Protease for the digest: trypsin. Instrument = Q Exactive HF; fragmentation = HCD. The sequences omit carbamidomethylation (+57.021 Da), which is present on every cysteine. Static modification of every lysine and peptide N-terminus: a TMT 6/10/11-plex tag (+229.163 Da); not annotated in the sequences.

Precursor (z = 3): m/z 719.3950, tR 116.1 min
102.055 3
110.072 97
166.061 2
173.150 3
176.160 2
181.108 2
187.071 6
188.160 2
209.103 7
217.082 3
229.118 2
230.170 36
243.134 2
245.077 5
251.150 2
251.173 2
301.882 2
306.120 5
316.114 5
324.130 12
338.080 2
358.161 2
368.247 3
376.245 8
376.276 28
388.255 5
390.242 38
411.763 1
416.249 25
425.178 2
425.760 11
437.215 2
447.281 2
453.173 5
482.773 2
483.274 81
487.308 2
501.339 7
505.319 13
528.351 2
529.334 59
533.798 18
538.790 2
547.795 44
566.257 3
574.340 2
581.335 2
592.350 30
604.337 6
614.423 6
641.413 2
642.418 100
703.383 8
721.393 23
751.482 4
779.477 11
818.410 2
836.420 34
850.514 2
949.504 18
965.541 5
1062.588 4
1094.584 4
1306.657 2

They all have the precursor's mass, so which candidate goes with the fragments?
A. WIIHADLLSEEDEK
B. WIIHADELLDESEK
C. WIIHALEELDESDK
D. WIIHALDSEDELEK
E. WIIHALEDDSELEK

B fits best.

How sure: very high, 99%
Peak identities: immonium E = 102.06, immonium H = 110.07, int. HA-CO = 181.11, int. AD = 187.07, int. HA = 209.10, int. ES = 217.08, int. LD = 229.12, cleaved tag = 230.17, int. EL = 243.13, int. DE = 245.08, int. IH = 251.15, int. ADE = 316.11, int. HAD = 324.13, int. DEL = 358.16, y1 = 376.28, a1 = 388.26, b4++ = 390.24, b1 = 416.25, b5++ = 425.76, int. IHAD = 437.22, int. HADE = 453.17, b6++ = 483.27, y2-H2O = 487.31, a2 = 501.34, y2 = 505.32, b2 = 529.33, b7-H2O++ = 538.79, b7++ = 547.80, y3-H2O = 574.34, y3 = 592.35, b8++ = 604.34, a3 = 614.42, b3 = 642.42, y4-H2O = 703.38, y4 = 721.39, a4 = 751.48, b4 = 779.48, y5-H2O = 818.41, y5 = 836.42, b5 = 850.51, y6 = 949.50, b6 = 965.54, y7 = 1062.59, b7 = 1094.58, y9 = 1306.66